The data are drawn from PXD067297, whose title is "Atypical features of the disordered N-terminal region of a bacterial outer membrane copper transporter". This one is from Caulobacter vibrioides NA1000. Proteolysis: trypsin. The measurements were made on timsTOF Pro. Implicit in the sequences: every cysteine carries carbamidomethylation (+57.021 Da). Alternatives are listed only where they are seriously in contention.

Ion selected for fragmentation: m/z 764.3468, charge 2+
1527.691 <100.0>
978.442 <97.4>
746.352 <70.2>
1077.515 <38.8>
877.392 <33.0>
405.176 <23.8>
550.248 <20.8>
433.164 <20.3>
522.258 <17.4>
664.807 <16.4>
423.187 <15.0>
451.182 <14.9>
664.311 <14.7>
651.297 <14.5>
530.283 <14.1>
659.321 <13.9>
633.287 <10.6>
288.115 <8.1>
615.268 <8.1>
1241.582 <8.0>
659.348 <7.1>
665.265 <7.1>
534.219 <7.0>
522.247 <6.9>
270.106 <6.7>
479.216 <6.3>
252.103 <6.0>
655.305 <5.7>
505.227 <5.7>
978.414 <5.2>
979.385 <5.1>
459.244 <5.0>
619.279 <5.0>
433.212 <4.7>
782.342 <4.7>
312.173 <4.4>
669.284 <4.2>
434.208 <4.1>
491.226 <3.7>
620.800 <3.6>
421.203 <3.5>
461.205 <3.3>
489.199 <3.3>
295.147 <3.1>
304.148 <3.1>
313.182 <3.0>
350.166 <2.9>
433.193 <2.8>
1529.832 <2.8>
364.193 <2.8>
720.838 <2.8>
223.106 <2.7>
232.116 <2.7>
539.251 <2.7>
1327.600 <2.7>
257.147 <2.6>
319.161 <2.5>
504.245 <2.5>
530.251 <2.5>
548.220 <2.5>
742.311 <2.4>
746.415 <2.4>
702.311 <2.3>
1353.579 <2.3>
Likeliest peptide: AESYVTMSEAFHR
Probability: 99%
Formula: C66H98N18O22S
Calculated monoisotopic mass: 1526.6824 Da
Bond coverage: 11 of 12
Protein: Cyclic di-GMP effector protein PopA (popA, A0A0H3C8I4)
Protein positions: 232-244
Species: Caulobacter vibrioides
Precursor neutral mass: 1526.679 Da
Order not fixed by the main ion series: A1-E2
Fragment matches: 312.173 = y2; 459.244 = y3; 530.283 = y4; 659.321 = y5; 746.352 = y6; 877.392 = y7; 978.442 = y8; 1077.515 = y9; 539.251 = y9(2+); 620.800 = y10(2+); 1327.600 = y11; 664.311 = y11(2+); 288.115 = b3; 451.182 = b4; 550.248 = b5; 651.297 = b6; 782.342 = b7; 1353.579 = b12; 295.147 = y2-NH3; 530.251 = y9-H2O(2+); 655.305 = y11-H2O(2+); 270.106 = b3-H2O; 433.164 = b4-H2O; 633.287 = b6-H2O; 423.187 = a4; 1527.691 = prec; 664.807 = y11(2+) iso1